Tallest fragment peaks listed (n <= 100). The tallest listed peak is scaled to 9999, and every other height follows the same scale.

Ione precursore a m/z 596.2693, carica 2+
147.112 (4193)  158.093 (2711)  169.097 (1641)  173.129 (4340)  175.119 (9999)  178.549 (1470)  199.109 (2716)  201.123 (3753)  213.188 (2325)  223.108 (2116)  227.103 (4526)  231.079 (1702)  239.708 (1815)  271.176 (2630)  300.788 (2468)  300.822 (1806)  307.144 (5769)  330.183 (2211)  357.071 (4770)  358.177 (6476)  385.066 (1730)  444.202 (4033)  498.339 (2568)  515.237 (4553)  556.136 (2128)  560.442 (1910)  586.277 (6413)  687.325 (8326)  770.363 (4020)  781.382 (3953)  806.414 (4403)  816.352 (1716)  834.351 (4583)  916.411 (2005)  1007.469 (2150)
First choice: [Gln->pyro-Glu]-QFVM[Oxidation]TAAHC[Carbamidomethyl]K
ID confidence: 0.99
Close rivals: none found
Precursor error: +2.3 ppm
Explained intensity: 44%
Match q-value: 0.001
Organism: Rattus norvegicus
Precursor neutral mass: 1190.524 Da
Residues whose order the peaks leave open: Q1-V3
Peak labels:
ion	m/z
y6	687.325
b3	358.177
y5	586.277
y2	307.144
y7	834.351
y4	515.237
y1	147.112
y3	444.202
y7-CH4SO	770.363
a3	330.183
y8-NH3	916.411
y7-H2O	816.352

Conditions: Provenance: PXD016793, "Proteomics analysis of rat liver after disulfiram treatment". The analysed material came from Rattus norvegicus. Experimental condition: strain: Sprague-Dawley; material: liver; treatment: disulfiram; dose: 100 mg/kg body weight; medium: standard diet; time: 12 weeks. Proteins were subjected to digestion with trypsin. Setup: Q Exactive, HCD.